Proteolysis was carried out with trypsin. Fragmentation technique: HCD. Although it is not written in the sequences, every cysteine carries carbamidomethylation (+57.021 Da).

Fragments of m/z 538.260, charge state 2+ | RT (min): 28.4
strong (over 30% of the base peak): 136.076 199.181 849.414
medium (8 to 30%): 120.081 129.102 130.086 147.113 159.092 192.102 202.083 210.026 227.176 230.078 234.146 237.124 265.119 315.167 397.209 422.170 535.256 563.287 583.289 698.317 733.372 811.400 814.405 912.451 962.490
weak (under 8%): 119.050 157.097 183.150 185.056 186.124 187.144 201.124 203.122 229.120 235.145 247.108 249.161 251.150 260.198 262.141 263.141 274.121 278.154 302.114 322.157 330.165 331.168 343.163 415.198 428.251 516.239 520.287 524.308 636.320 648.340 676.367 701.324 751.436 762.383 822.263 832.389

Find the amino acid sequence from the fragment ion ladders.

For precursor m/z 538.260 and charge 2+: neutral mass 1074.505 Da.

Series: y; read from: C-terminus; start: water plus a proton (19.018):
y1 147.113: +128.095 = K
y2 234.146: +87.033 = S
y3 397.209: +163.063 = Y
y4 583.289: +186.080 = W
y5 698.317: +115.028 = D
y6 811.400: +113.083 = L/I
y7 912.451: +101.051 = T
Intact peptide (MH+) less the final y ion: 163.06 = Y

Assigned peptide YTLDWYSK, theoretical mass 1074.502 Da. The masses do not tell L from I, so that choice is not read from the ladders.

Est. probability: 0.99
Peak assignments:
147.113 → y1+
234.146 → y2+
397.209 → y3+
583.289 → y4+
698.317 → y5+
811.400 → y6+
912.451 → y7+
265.119 → b2+
129.102 → y1-H2O+
130.086 → y1-NH3+
247.108 → b2-H2O+
237.124 → a2+
330.165 → int(TLD)
415.198 → int(LDW)
136.076 → imm Y
159.092 → imm W